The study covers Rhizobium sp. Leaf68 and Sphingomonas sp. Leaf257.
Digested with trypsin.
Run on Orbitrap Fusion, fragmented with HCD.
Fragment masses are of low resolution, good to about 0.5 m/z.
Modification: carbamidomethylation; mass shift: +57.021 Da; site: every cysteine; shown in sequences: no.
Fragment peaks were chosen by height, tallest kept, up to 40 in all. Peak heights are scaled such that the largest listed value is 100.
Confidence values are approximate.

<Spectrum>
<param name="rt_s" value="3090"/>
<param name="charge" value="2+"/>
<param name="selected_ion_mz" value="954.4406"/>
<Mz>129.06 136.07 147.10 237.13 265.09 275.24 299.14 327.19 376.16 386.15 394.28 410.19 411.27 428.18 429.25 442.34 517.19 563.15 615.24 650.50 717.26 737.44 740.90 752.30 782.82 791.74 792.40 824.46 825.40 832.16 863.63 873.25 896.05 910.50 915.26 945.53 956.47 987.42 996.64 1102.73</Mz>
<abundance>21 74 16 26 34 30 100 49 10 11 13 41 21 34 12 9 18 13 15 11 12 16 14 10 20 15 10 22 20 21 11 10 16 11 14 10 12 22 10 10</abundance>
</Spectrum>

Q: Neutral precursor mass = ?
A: Using (m/z − 1.00728) × 2, the mass is 1906.867 Da.

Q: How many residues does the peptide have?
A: 15 residues long.

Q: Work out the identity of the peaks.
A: y1 +K (147.10); y2 +K (275.24); y4 +LE (517.19); y6 +GY (737.44); y7 +S (824.46); y8 +Y (987.42); y12(2+) (740.90); b2 +YY (327.19); b3 +T (428.18); y1-18 (129.06); y3-18 (386.15); y11-18(2+) (650.50); b3-18 (410.19); a2 (299.14); a4 (563.15); precursor-18(2+) (945.53); b3 isotope (429.25)

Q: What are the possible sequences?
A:
- YYTYESNYSGYLEKK - almost certain

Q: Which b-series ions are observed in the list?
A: b2 and b3.

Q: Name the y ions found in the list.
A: y1, y2, y4, y6, y7, y8 and y12.

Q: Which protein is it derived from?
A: Energy-dependent translational throttle protein EttA (ettA, A0A147J373, Sphingomonas sanguinis), residues 241 to 255.